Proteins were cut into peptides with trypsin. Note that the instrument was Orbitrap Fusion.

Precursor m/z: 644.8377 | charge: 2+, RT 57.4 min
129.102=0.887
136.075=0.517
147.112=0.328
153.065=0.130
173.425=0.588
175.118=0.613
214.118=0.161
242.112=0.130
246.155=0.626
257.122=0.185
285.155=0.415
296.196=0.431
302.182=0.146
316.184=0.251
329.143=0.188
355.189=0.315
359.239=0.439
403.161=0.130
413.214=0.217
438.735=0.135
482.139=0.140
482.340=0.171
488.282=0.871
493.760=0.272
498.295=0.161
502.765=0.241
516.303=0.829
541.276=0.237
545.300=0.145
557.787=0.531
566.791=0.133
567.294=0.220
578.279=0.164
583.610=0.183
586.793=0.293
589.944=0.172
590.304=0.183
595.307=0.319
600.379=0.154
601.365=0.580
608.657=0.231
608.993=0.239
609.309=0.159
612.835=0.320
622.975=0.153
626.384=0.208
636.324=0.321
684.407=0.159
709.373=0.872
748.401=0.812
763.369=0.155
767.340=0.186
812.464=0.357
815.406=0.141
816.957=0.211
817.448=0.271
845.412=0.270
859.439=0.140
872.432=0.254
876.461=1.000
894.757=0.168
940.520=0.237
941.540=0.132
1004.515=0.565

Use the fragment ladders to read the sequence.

Neutral mass 1287.661 Da (precursor m/z 644.8377, 2+).

y series (read from the C-terminus; start 19.018, water plus a proton):
y1 175.118: +156.100 = R
y2 246.155: +71.037 = A
y3 359.239: +113.084 = L/I
y4 488.282: +129.043 = E
y5 601.365: +113.083 = L/I
y6 748.401: +147.036 = M(+15.99)
y7 876.461: +128.060 = Q
y8 1004.515: +128.054 = Q
From the last y ion to the intact peptide (MH+): 284.15 = a gap that fits Q + R (order open)

The b-ion series, read from the N-terminus, with a start of 1.007 (one proton):
b 285.155: +284.148 = a gap that fits Q + R (order open)
b 413.214: +128.059 = Q
b 541.276: +128.062 = Q

Reading, N- to C-terminus: <284.148>QQM(ox)LELAR (unresolved stretches are given as masses). Any L could be I.

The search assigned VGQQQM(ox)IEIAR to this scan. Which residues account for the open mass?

VGQ accounts for the 284.148 gap (calc. 284.148).
Calculated mass 1287.661 Da; observed 1287.661 Da.

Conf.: secure, 99%
Annotation: {"129.102": "a2", "175.118": "y1", "246.155": "y2", "257.122": "QQ internal", "285.155": "b3", "359.239": "y3", "413.214": "b4", "438.735": "y7²⁺", "488.282": "y4", "493.760": "y8-H2O²⁺", "502.765": "y8²⁺", "541.276": "b5", "557.787": "y9-H2O²⁺", "566.791": "y9²⁺", "586.793": "y10-NH3²⁺", "595.307": "y10²⁺", "601.365": "y5", "612.835": "parent-CH4SO²⁺", "636.324": "parent-NH3²⁺", "684.407": "y6-CH4SO", "748.401": "y6", "812.464": "y7-CH4SO", "859.439": "y7-NH3", "876.461": "y7", "940.520": "y8-CH4SO", "1004.515": "y8"}